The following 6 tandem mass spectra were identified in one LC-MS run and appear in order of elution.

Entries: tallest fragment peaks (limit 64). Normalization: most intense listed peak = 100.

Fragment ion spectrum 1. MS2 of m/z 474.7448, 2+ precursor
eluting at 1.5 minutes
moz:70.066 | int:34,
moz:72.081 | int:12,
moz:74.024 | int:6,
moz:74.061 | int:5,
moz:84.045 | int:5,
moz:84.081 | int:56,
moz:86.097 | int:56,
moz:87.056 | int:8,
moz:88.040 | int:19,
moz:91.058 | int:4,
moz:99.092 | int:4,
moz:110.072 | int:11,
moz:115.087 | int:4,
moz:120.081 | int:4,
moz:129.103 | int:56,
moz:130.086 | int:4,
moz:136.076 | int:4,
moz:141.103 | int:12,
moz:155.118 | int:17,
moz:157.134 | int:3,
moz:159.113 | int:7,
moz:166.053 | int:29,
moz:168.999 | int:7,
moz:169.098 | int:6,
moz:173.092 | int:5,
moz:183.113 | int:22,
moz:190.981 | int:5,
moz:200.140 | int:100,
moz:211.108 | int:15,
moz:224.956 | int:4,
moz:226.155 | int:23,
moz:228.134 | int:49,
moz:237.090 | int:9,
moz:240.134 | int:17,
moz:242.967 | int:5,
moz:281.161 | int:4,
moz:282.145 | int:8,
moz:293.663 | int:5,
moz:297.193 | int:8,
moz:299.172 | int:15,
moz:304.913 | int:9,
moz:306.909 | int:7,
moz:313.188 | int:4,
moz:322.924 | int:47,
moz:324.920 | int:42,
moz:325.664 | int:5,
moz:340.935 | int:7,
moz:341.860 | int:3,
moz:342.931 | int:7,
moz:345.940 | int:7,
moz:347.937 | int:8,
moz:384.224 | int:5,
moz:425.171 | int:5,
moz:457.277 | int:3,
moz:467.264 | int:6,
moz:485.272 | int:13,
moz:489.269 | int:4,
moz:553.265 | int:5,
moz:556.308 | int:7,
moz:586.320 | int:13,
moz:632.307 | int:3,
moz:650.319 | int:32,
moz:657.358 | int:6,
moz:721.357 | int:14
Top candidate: NLAPKSTAM[Oxidation] (99%)
Mass error: +0.5 ppm; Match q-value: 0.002; Measured neutral mass: 947.475 Da
Ions assigned:
moz:70.066 | int:34 | ion:Imm-P,
moz:72.081 | int:12 | ion:unknown,
moz:74.024 | int:6 | ion:unknown,
moz:74.061 | int:5 | ion:Imm-T,
moz:84.045 | int:5 | ion:unknown,
moz:84.081 | int:56 | ion:Imm-K-NH3,
moz:86.097 | int:56 | ion:Imm-L/I,
moz:87.056 | int:8 | ion:a1,
moz:88.040 | int:19 | ion:unknown,
moz:91.058 | int:4 | ion:unknown,
moz:99.092 | int:4 | ion:unknown,
moz:110.072 | int:11 | ion:unknown,
moz:115.087 | int:4 | ion:unknown,
moz:120.081 | int:4 | ion:unknown,
moz:129.103 | int:56 | ion:unknown,
moz:130.086 | int:4 | ion:unknown,
moz:136.076 | int:4 | ion:unknown,
moz:141.103 | int:12 | ion:AP-CO internal,
moz:155.118 | int:17 | ion:unknown,
moz:157.134 | int:3 | ion:unknown,
moz:159.113 | int:7 | ion:unknown,
moz:166.053 | int:29 | ion:y1,
moz:168.999 | int:7 | ion:unknown,
moz:169.098 | int:6 | ion:AP internal,
moz:173.092 | int:5 | ion:y2-CH4SO,
moz:183.113 | int:22 | ion:unknown,
moz:190.981 | int:5 | ion:unknown,
moz:200.140 | int:100 | ion:a2,
moz:211.108 | int:15 | ion:b2-NH3,
moz:224.956 | int:4 | ion:unknown,
moz:226.155 | int:23 | ion:PK internal,
moz:228.134 | int:49 | ion:b2,
moz:237.090 | int:9 | ion:y2,
moz:240.134 | int:17 | ion:unknown,
moz:242.967 | int:5 | ion:unknown,
moz:281.161 | int:4 | ion:b3-H2O,
moz:282.145 | int:8 | ion:b3-NH3,
moz:293.663 | int:5 | ion:y6-CH4SO++,
moz:297.193 | int:8 | ion:APK internal,
moz:299.172 | int:15 | ion:b3,
moz:304.913 | int:9 | ion:unknown,
moz:306.909 | int:7 | ion:unknown,
moz:313.188 | int:4 | ion:PKS internal,
moz:322.924 | int:47 | ion:unknown,
moz:324.920 | int:42 | ion:unknown,
moz:325.664 | int:5 | ion:y6++,
moz:340.935 | int:7 | ion:unknown,
moz:341.860 | int:3 | ion:unknown,
moz:342.931 | int:7 | ion:unknown,
moz:345.940 | int:7 | ion:unknown,
moz:347.937 | int:8 | ion:unknown,
moz:384.224 | int:5 | ion:APKS internal,
moz:425.171 | int:5 | ion:y4,
moz:457.277 | int:3 | ion:unknown,
moz:467.264 | int:6 | ion:unknown,
moz:485.272 | int:13 | ion:PKSTA internal,
moz:489.269 | int:4 | ion:y5-CH4SO,
moz:553.265 | int:5 | ion:y5,
moz:556.308 | int:7 | ion:unknown,
moz:586.320 | int:13 | ion:y6-CH4SO,
moz:632.307 | int:3 | ion:y6-H2O,
moz:650.319 | int:32 | ion:y6,
moz:657.358 | int:6 | ion:y7-CH4SO,
moz:721.357 | int:14 | ion:y7

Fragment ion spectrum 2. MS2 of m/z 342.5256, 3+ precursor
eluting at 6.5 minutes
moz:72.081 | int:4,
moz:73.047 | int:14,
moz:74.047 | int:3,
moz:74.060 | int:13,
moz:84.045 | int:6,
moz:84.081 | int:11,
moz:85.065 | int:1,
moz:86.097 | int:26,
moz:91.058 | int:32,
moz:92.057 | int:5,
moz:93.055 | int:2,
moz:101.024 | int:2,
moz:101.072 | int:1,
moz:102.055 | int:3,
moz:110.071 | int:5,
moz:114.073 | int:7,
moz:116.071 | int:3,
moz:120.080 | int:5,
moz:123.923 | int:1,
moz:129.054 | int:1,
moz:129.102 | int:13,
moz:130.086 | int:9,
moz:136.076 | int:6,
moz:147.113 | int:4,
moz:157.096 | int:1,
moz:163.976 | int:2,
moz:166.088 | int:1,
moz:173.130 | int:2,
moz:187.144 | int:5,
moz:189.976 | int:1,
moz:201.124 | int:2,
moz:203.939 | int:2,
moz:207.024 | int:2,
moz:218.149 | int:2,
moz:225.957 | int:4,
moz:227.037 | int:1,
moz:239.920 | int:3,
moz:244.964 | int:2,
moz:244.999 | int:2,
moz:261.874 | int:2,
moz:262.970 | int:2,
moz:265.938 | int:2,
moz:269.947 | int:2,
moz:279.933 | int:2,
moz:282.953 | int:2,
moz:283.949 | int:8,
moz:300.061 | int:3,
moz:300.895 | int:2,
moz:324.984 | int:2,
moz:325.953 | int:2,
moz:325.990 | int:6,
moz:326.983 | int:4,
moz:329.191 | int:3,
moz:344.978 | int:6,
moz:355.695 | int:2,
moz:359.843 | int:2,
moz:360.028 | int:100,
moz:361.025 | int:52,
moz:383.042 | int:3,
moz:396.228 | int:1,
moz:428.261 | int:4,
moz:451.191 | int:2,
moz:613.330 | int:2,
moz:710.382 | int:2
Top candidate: TTLPESHLK (85%)
Mass error: -0.3 ppm; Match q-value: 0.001; Measured neutral mass: 1024.555 Da
Ions assigned:
moz:72.081 | int:4 | ion:unknown,
moz:73.047 | int:14 | ion:unknown,
moz:74.047 | int:3 | ion:unknown,
moz:74.060 | int:13 | ion:y1++,
moz:84.045 | int:6 | ion:Imm-E-H2O,
moz:84.081 | int:11 | ion:Imm-K-NH3,
moz:85.065 | int:1 | ion:unknown,
moz:86.097 | int:26 | ion:Imm-L/I,
moz:91.058 | int:32 | ion:unknown,
moz:92.057 | int:5 | ion:unknown,
moz:93.055 | int:2 | ion:unknown,
moz:101.024 | int:2 | ion:unknown,
moz:101.072 | int:1 | ion:unknown,
moz:102.055 | int:3 | ion:Imm-E,
moz:110.071 | int:5 | ion:Imm-H,
moz:114.073 | int:7 | ion:unknown,
moz:116.071 | int:3 | ion:unknown,
moz:120.080 | int:5 | ion:unknown,
moz:123.923 | int:1 | ion:unknown,
moz:129.054 | int:1 | ion:unknown,
moz:129.102 | int:13 | ion:y1-H2O,
moz:130.086 | int:9 | ion:y1-NH3,
moz:136.076 | int:6 | ion:unknown,
moz:147.113 | int:4 | ion:y1,
moz:157.096 | int:1 | ion:unknown,
moz:163.976 | int:2 | ion:unknown,
moz:166.088 | int:1 | ion:unknown,
moz:173.130 | int:2 | ion:unknown,
moz:187.144 | int:5 | ion:unknown,
moz:189.976 | int:1 | ion:unknown,
moz:201.124 | int:2 | ion:unknown,
moz:203.939 | int:2 | ion:unknown,
moz:207.024 | int:2 | ion:unknown,
moz:218.149 | int:2 | ion:unknown,
moz:225.957 | int:4 | ion:unknown,
moz:227.037 | int:1 | ion:unknown,
moz:239.920 | int:3 | ion:unknown,
moz:244.964 | int:2 | ion:unknown,
moz:244.999 | int:2 | ion:unknown,
moz:261.874 | int:2 | ion:unknown,
moz:262.970 | int:2 | ion:unknown,
moz:265.938 | int:2 | ion:unknown,
moz:269.947 | int:2 | ion:unknown,
moz:279.933 | int:2 | ion:unknown,
moz:282.953 | int:2 | ion:unknown,
moz:283.949 | int:8 | ion:unknown,
moz:300.061 | int:3 | ion:unknown,
moz:300.895 | int:2 | ion:unknown,
moz:324.984 | int:2 | ion:unknown,
moz:325.953 | int:2 | ion:unknown,
moz:325.990 | int:6 | ion:unknown,
moz:326.983 | int:4 | ion:unknown,
moz:329.191 | int:3 | ion:unknown,
moz:344.978 | int:6 | ion:unknown,
moz:355.695 | int:2 | ion:y6++,
moz:359.843 | int:2 | ion:unknown,
moz:360.028 | int:100 | ion:unknown,
moz:361.025 | int:52 | ion:unknown,
moz:383.042 | int:3 | ion:unknown,
moz:396.228 | int:1 | ion:unknown,
moz:428.261 | int:4 | ion:unknown,
moz:451.191 | int:2 | ion:unknown,
moz:613.330 | int:2 | ion:y5,
moz:710.382 | int:2 | ion:y6

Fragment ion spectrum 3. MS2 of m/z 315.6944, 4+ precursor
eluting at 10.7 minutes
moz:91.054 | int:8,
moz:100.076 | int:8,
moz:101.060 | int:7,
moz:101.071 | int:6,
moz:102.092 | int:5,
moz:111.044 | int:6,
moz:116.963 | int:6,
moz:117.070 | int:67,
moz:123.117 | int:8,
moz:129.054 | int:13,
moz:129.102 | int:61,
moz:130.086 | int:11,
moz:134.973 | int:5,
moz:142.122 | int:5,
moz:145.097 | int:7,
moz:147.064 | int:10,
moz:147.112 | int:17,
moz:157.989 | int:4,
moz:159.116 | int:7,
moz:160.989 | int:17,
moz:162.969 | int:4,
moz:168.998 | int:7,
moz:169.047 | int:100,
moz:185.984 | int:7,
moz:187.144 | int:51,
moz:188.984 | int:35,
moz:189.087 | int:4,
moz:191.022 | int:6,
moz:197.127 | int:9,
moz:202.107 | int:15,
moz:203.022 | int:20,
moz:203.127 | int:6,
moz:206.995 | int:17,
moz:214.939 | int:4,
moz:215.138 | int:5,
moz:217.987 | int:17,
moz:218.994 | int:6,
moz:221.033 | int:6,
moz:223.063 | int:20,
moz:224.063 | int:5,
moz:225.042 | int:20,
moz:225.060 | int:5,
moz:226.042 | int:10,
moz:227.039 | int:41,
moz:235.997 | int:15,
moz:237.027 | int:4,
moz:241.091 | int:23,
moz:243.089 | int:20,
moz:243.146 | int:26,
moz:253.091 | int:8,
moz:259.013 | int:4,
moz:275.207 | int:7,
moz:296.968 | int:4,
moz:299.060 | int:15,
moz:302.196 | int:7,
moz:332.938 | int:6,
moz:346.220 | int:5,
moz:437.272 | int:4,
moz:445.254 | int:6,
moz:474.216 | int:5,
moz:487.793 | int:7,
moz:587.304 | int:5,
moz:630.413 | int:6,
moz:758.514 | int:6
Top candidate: ATITDKELLKK (90%)
Mass error: -0.9 ppm; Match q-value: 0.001; Measured neutral mass: 1258.748 Da
Ions assigned:
moz:91.054 | int:8 | ion:unknown,
moz:100.076 | int:8 | ion:unknown,
moz:101.060 | int:7 | ion:unknown,
moz:101.071 | int:6 | ion:unknown,
moz:102.092 | int:5 | ion:unknown,
moz:111.044 | int:6 | ion:unknown,
moz:116.963 | int:6 | ion:unknown,
moz:117.070 | int:67 | ion:unknown,
moz:123.117 | int:8 | ion:unknown,
moz:129.054 | int:13 | ion:unknown,
moz:129.102 | int:61 | ion:y1-H2O,
moz:130.086 | int:11 | ion:y1-NH3,
moz:134.973 | int:5 | ion:unknown,
moz:142.122 | int:5 | ion:unknown,
moz:145.097 | int:7 | ion:a2,
moz:147.064 | int:10 | ion:unknown,
moz:147.112 | int:17 | ion:y1,
moz:157.989 | int:4 | ion:unknown,
moz:159.116 | int:7 | ion:unknown,
moz:160.989 | int:17 | ion:unknown,
moz:162.969 | int:4 | ion:unknown,
moz:168.998 | int:7 | ion:unknown,
moz:169.047 | int:100 | ion:unknown,
moz:185.984 | int:7 | ion:unknown,
moz:187.144 | int:51 | ion:unknown,
moz:188.984 | int:35 | ion:unknown,
moz:189.087 | int:4 | ion:unknown,
moz:191.022 | int:6 | ion:unknown,
moz:197.127 | int:9 | ion:unknown,
moz:202.107 | int:15 | ion:unknown,
moz:203.022 | int:20 | ion:unknown,
moz:203.127 | int:6 | ion:unknown,
moz:206.995 | int:17 | ion:unknown,
moz:214.939 | int:4 | ion:unknown,
moz:215.138 | int:5 | ion:unknown,
moz:217.987 | int:17 | ion:unknown,
moz:218.994 | int:6 | ion:unknown,
moz:221.033 | int:6 | ion:unknown,
moz:223.063 | int:20 | ion:unknown,
moz:224.063 | int:5 | ion:unknown,
moz:225.042 | int:20 | ion:unknown,
moz:225.060 | int:5 | ion:unknown,
moz:226.042 | int:10 | ion:unknown,
moz:227.039 | int:41 | ion:unknown,
moz:235.997 | int:15 | ion:unknown,
moz:237.027 | int:4 | ion:unknown,
moz:241.091 | int:23 | ion:unknown,
moz:243.089 | int:20 | ion:unknown,
moz:243.146 | int:26 | ion:unknown,
moz:253.091 | int:8 | ion:unknown,
moz:259.013 | int:4 | ion:unknown,
moz:275.207 | int:7 | ion:y2,
moz:296.968 | int:4 | ion:unknown,
moz:299.060 | int:15 | ion:unknown,
moz:302.196 | int:7 | ion:unknown,
moz:332.938 | int:6 | ion:unknown,
moz:346.220 | int:5 | ion:unknown,
moz:437.272 | int:4 | ion:y7++,
moz:445.254 | int:6 | ion:unknown,
moz:474.216 | int:5 | ion:unknown,
moz:487.793 | int:7 | ion:y8++,
moz:587.304 | int:5 | ion:unknown,
moz:630.413 | int:6 | ion:y5,
moz:758.514 | int:6 | ion:y6

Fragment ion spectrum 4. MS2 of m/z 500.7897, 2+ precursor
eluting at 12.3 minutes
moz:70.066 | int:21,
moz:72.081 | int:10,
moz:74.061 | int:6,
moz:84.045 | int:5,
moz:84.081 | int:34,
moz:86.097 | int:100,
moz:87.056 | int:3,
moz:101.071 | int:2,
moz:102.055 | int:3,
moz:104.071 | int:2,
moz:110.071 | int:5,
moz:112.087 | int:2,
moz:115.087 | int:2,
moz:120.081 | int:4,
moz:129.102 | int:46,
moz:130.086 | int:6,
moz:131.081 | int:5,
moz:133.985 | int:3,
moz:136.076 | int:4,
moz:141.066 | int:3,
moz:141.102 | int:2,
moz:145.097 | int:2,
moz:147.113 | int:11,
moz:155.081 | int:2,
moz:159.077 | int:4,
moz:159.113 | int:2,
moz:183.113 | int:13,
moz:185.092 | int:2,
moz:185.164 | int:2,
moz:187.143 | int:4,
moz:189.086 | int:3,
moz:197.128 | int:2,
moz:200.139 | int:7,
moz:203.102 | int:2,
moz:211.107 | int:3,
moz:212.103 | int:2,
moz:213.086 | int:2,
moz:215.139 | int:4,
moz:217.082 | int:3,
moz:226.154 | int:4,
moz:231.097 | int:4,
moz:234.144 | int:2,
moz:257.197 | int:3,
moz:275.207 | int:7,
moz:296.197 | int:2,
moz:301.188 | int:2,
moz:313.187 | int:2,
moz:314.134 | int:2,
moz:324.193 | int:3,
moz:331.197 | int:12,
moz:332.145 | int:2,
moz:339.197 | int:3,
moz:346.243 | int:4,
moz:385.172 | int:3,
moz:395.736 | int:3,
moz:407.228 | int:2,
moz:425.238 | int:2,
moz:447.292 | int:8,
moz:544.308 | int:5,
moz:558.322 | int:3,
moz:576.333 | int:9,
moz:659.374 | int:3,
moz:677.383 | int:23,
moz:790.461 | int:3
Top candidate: [Gln->pyro-Glu]-QVITETAKK (99%)
Mass error: +4.8 ppm; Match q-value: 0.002; Measured neutral mass: 999.565 Da
Ions assigned:
moz:70.066 | int:21 | ion:unknown,
moz:72.081 | int:10 | ion:Imm-V,
moz:74.061 | int:6 | ion:Imm-T,
moz:84.045 | int:5 | ion:a1,
moz:84.081 | int:34 | ion:Imm-K-NH3,
moz:86.097 | int:100 | ion:Imm-L/I,
moz:87.056 | int:3 | ion:unknown,
moz:101.071 | int:2 | ion:Imm-Q,
moz:102.055 | int:3 | ion:Imm-E,
moz:104.071 | int:2 | ion:unknown,
moz:110.071 | int:5 | ion:unknown,
moz:112.087 | int:2 | ion:unknown,
moz:115.087 | int:2 | ion:unknown,
moz:120.081 | int:4 | ion:unknown,
moz:129.102 | int:46 | ion:y1-H2O,
moz:130.086 | int:6 | ion:y1-NH3,
moz:131.081 | int:5 | ion:unknown,
moz:133.985 | int:3 | ion:unknown,
moz:136.076 | int:4 | ion:unknown,
moz:141.066 | int:3 | ion:unknown,
moz:141.102 | int:2 | ion:unknown,
moz:145.097 | int:2 | ion:unknown,
moz:147.113 | int:11 | ion:y1,
moz:155.081 | int:2 | ion:unknown,
moz:159.077 | int:4 | ion:unknown,
moz:159.113 | int:2 | ion:unknown,
moz:183.113 | int:13 | ion:a2,
moz:185.092 | int:2 | ion:unknown,
moz:185.164 | int:2 | ion:unknown,
moz:187.143 | int:4 | ion:IT-CO internal,
moz:189.086 | int:3 | ion:unknown,
moz:197.128 | int:2 | ion:IT-H2O internal,
moz:200.139 | int:7 | ion:AK internal,
moz:203.102 | int:2 | ion:TE-CO internal,
moz:211.107 | int:3 | ion:b2,
moz:212.103 | int:2 | ion:unknown,
moz:213.086 | int:2 | ion:TE-H2O internal,
moz:215.139 | int:4 | ion:IT internal,
moz:217.082 | int:3 | ion:unknown,
moz:226.154 | int:4 | ion:unknown,
moz:231.097 | int:4 | ion:TE internal,
moz:234.144 | int:2 | ion:unknown,
moz:257.197 | int:3 | ion:y2-H2O,
moz:275.207 | int:7 | ion:y2,
moz:296.197 | int:2 | ion:a3,
moz:301.188 | int:2 | ion:TAK internal,
moz:313.187 | int:2 | ion:unknown,
moz:314.134 | int:2 | ion:TET-H2O internal,
moz:324.193 | int:3 | ion:b3,
moz:331.197 | int:12 | ion:unknown,
moz:332.145 | int:2 | ion:TET internal,
moz:339.197 | int:3 | ion:y6++,
moz:346.243 | int:4 | ion:y3,
moz:385.172 | int:3 | ion:unknown,
moz:395.736 | int:3 | ion:y7++,
moz:407.228 | int:2 | ion:b4-H2O,
moz:425.238 | int:2 | ion:b4,
moz:447.292 | int:8 | ion:y4,
moz:544.308 | int:5 | ion:unknown,
moz:558.322 | int:3 | ion:y5-H2O,
moz:576.333 | int:9 | ion:y5,
moz:659.374 | int:3 | ion:y6-H2O,
moz:677.383 | int:23 | ion:y6,
moz:790.461 | int:3 | ion:y7

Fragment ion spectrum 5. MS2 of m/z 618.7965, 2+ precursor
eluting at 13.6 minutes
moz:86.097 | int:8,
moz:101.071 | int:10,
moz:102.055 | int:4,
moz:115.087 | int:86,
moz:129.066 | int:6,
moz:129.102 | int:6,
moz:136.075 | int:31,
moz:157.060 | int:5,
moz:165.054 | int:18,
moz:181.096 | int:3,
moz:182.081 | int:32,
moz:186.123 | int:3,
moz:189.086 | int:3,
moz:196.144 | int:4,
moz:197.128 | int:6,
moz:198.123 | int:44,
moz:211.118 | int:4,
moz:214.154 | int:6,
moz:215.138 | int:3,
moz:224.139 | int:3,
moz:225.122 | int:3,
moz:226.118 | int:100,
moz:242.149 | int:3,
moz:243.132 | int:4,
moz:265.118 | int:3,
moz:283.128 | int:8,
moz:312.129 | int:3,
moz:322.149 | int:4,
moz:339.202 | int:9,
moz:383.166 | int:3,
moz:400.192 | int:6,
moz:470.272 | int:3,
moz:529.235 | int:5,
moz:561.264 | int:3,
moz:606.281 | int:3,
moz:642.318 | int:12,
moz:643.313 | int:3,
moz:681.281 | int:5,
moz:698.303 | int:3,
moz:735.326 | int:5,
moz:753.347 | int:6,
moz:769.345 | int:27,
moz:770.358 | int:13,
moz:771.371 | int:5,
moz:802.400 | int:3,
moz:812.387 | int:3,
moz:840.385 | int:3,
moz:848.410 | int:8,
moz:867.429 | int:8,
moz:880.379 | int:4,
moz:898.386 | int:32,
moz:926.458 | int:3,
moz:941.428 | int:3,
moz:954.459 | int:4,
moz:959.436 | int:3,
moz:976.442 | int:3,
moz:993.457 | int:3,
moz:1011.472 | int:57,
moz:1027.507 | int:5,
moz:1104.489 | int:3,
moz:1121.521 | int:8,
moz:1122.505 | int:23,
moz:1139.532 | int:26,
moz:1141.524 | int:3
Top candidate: PQLEARGDSTY (99%)
Mass error: +0.2 ppm; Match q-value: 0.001; Measured neutral mass: 1235.578 Da
Ions assigned:
moz:86.097 | int:8 | ion:Imm-L/I,
moz:101.071 | int:10 | ion:Imm-Q,
moz:102.055 | int:4 | ion:Imm-E,
moz:115.087 | int:86 | ion:unknown,
moz:129.066 | int:6 | ion:unknown,
moz:129.102 | int:6 | ion:unknown,
moz:136.075 | int:31 | ion:Imm-Y,
moz:157.060 | int:5 | ion:unknown,
moz:165.054 | int:18 | ion:unknown,
moz:181.096 | int:3 | ion:unknown,
moz:182.081 | int:32 | ion:y1,
moz:186.123 | int:3 | ion:unknown,
moz:189.086 | int:3 | ion:ST internal,
moz:196.144 | int:4 | ion:unknown,
moz:197.128 | int:6 | ion:unknown,
moz:198.123 | int:44 | ion:a2,
moz:211.118 | int:4 | ion:unknown,
moz:214.154 | int:6 | ion:QL-CO internal,
moz:215.138 | int:3 | ion:LE-CO internal,
moz:224.139 | int:3 | ion:unknown,
moz:225.122 | int:3 | ion:LE-H2O internal,
moz:226.118 | int:100 | ion:b2,
moz:242.149 | int:3 | ion:QL internal,
moz:243.132 | int:4 | ion:LE internal,
moz:265.118 | int:3 | ion:y2-H2O,
moz:283.128 | int:8 | ion:y2,
moz:312.129 | int:3 | ion:unknown,
moz:322.149 | int:4 | ion:unknown,
moz:339.202 | int:9 | ion:b3,
moz:383.166 | int:3 | ion:unknown,
moz:400.192 | int:6 | ion:ARGD internal,
moz:470.272 | int:3 | ion:LEAR internal,
moz:529.235 | int:5 | ion:unknown,
moz:561.264 | int:3 | ion:y10-H2O++,
moz:606.281 | int:3 | ion:unknown,
moz:642.318 | int:12 | ion:unknown,
moz:643.313 | int:3 | ion:unknown,
moz:681.281 | int:5 | ion:y6-NH3,
moz:698.303 | int:3 | ion:y6,
moz:735.326 | int:5 | ion:unknown,
moz:753.347 | int:6 | ion:unknown,
moz:769.345 | int:27 | ion:y7,
moz:770.358 | int:13 | ion:unknown,
moz:771.371 | int:5 | ion:unknown,
moz:802.400 | int:3 | ion:unknown,
moz:812.387 | int:3 | ion:unknown,
moz:840.385 | int:3 | ion:unknown,
moz:848.410 | int:8 | ion:unknown,
moz:867.429 | int:8 | ion:b8,
moz:880.379 | int:4 | ion:y8-H2O,
moz:898.386 | int:32 | ion:y8,
moz:926.458 | int:3 | ion:unknown,
moz:941.428 | int:3 | ion:unknown,
moz:954.459 | int:4 | ion:b9,
moz:959.436 | int:3 | ion:unknown,
moz:976.442 | int:3 | ion:unknown,
moz:993.457 | int:3 | ion:y9-H2O,
moz:1011.472 | int:57 | ion:y9,
moz:1027.507 | int:5 | ion:unknown,
moz:1104.489 | int:3 | ion:unknown,
moz:1121.521 | int:8 | ion:y10-H2O,
moz:1122.505 | int:23 | ion:y10-NH3,
moz:1139.532 | int:26 | ion:y10,
moz:1141.524 | int:3 | ion:unknown

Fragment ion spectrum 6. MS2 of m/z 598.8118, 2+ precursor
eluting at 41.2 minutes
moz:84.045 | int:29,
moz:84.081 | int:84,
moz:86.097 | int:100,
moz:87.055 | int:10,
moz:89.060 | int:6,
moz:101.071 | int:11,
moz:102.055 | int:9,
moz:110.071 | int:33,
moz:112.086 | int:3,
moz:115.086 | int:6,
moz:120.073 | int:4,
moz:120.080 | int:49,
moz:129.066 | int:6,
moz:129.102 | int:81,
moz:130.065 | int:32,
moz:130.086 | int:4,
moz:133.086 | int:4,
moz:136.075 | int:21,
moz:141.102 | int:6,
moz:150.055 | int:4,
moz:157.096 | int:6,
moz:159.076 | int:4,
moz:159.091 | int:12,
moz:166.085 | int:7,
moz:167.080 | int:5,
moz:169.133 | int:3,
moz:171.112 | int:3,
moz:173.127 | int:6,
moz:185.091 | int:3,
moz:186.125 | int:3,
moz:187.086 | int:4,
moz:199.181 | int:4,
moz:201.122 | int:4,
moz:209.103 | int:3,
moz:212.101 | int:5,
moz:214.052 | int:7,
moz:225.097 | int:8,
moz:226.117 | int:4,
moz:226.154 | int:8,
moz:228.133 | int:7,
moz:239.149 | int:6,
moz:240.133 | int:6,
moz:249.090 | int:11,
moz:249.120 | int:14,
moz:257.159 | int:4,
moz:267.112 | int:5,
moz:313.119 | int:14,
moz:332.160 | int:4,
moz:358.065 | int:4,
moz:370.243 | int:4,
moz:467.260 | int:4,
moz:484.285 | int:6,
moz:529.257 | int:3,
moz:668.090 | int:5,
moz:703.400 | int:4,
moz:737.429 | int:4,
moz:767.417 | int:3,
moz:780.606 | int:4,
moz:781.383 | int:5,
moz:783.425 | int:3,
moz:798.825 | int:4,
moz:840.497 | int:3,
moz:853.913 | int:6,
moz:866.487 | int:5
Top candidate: KQINLWTM[Oxidation]F (99%)
Mass error: +2.6 ppm; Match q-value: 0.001; Measured neutral mass: 1195.609 Da
Ions assigned:
moz:84.045 | int:29 | ion:Imm-Q-NH3,
moz:84.081 | int:84 | ion:Imm-K-NH3,
moz:86.097 | int:100 | ion:Imm-L/I,
moz:87.055 | int:10 | ion:Imm-N,
moz:89.060 | int:6 | ion:unknown,
moz:101.071 | int:11 | ion:Imm-Q,
moz:102.055 | int:9 | ion:unknown,
moz:110.071 | int:33 | ion:unknown,
moz:112.086 | int:3 | ion:unknown,
moz:115.086 | int:6 | ion:unknown,
moz:120.073 | int:4 | ion:unknown,
moz:120.080 | int:49 | ion:Imm-F,
moz:129.066 | int:6 | ion:unknown,
moz:129.102 | int:81 | ion:unknown,
moz:130.065 | int:32 | ion:unknown,
moz:130.086 | int:4 | ion:unknown,
moz:133.086 | int:4 | ion:unknown,
moz:136.075 | int:21 | ion:unknown,
moz:141.102 | int:6 | ion:unknown,
moz:150.055 | int:4 | ion:unknown,
moz:157.096 | int:6 | ion:unknown,
moz:159.076 | int:4 | ion:unknown,
moz:159.091 | int:12 | ion:Imm-W,
moz:166.085 | int:7 | ion:y1,
moz:167.080 | int:5 | ion:unknown,
moz:169.133 | int:3 | ion:unknown,
moz:171.112 | int:3 | ion:unknown,
moz:173.127 | int:6 | ion:unknown,
moz:185.091 | int:3 | ion:unknown,
moz:186.125 | int:3 | ion:unknown,
moz:187.086 | int:4 | ion:unknown,
moz:199.181 | int:4 | ion:unknown,
moz:201.122 | int:4 | ion:unknown,
moz:209.103 | int:3 | ion:unknown,
moz:212.101 | int:5 | ion:unknown,
moz:214.052 | int:7 | ion:unknown,
moz:225.097 | int:8 | ion:unknown,
moz:226.117 | int:4 | ion:unknown,
moz:226.154 | int:8 | ion:unknown,
moz:228.133 | int:7 | ion:unknown,
moz:239.149 | int:6 | ion:b2-H2O,
moz:240.133 | int:6 | ion:b2-NH3,
moz:249.090 | int:11 | ion:unknown,
moz:249.120 | int:14 | ion:y2-CH4SO,
moz:257.159 | int:4 | ion:b2,
moz:267.112 | int:5 | ion:unknown,
moz:313.119 | int:14 | ion:y2,
moz:332.160 | int:4 | ion:unknown,
moz:358.065 | int:4 | ion:unknown,
moz:370.243 | int:4 | ion:b3,
moz:467.260 | int:4 | ion:b4-NH3,
moz:484.285 | int:6 | ion:b4,
moz:529.257 | int:3 | ion:unknown,
moz:668.090 | int:5 | ion:unknown,
moz:703.400 | int:4 | ion:unknown,
moz:737.429 | int:4 | ion:unknown,
moz:767.417 | int:3 | ion:unknown,
moz:780.606 | int:4 | ion:unknown,
moz:781.383 | int:5 | ion:unknown,
moz:783.425 | int:3 | ion:unknown,
moz:798.825 | int:4 | ion:unknown,
moz:840.497 | int:3 | ion:unknown,
moz:853.913 | int:6 | ion:unknown,
moz:866.487 | int:5 | ion:b7-H2O

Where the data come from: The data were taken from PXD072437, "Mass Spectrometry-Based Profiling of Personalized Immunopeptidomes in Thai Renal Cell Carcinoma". Organism(s): Homo sapiens. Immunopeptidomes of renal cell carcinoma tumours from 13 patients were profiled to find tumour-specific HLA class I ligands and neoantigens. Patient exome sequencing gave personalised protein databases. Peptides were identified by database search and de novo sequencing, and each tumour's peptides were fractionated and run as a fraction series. Conditions of this sample: material: kidney tumour tissue; clinical group: renal cell carcinoma; extract: HLA class I immunopeptides (W6/32 immunoprecipitation); fraction: 11. No protease step here; the peptides were measured undigested. Spectrometer: Q Exactive HF.